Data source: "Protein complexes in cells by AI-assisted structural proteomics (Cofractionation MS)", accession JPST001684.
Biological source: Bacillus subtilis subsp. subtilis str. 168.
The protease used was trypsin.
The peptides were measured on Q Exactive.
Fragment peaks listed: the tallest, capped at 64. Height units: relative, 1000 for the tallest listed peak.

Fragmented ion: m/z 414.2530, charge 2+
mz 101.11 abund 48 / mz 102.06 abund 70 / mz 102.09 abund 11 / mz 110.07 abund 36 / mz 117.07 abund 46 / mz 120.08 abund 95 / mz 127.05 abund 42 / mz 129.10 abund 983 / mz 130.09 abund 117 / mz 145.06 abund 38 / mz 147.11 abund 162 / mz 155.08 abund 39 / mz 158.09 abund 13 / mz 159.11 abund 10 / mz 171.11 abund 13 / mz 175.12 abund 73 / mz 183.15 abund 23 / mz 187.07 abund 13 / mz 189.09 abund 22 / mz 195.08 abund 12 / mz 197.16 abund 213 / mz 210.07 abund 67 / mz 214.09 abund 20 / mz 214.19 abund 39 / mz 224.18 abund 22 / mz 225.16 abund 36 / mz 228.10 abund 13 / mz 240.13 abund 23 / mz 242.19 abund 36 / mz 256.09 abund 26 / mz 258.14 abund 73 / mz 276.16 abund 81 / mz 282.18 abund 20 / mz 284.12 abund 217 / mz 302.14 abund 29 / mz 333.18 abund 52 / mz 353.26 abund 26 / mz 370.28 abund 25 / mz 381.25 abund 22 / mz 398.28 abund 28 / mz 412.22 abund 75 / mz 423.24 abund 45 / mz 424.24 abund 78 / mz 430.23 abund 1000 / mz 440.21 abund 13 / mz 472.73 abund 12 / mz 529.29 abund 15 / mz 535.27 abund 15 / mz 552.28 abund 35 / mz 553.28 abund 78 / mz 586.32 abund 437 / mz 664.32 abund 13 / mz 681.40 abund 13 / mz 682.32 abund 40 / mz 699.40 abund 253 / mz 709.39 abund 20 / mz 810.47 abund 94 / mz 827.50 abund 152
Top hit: KIGVPGEK (confidence 99%)
Modifications: none; Calculated mass: 826.4913 Da; Mass error: +0.2 ppm; Matched intensity: 74%; Source protein: Thioredoxin reductase (trxB, P80880); Location: 118-125; Neutral mass: 826.491 Da; Order taken from the database: G6-E7
Identified fragments:
147.11	y(1)
333.18	y(3)
430.23	y(4)
529.29	y(5)
586.32	y(6)
699.40	y(7)
242.19	b(2)
398.28	b(4)
681.40	b(7)
129.10	y(1)-H2O
130.09	y(1)-NH3
258.14	y(2)-H2O
412.22	y(4)-H2O
224.18	b(2)-H2O
225.16	b(2)-NH3
282.18	b(3)-NH3
381.25	b(4)-NH3
101.11	a(1)
214.19	a(2)
370.28	a(4)
827.50	prec
155.08	int(PG)
171.11	int(IG)
187.07	int(GE)
284.12	int(PGE)
102.06	imm E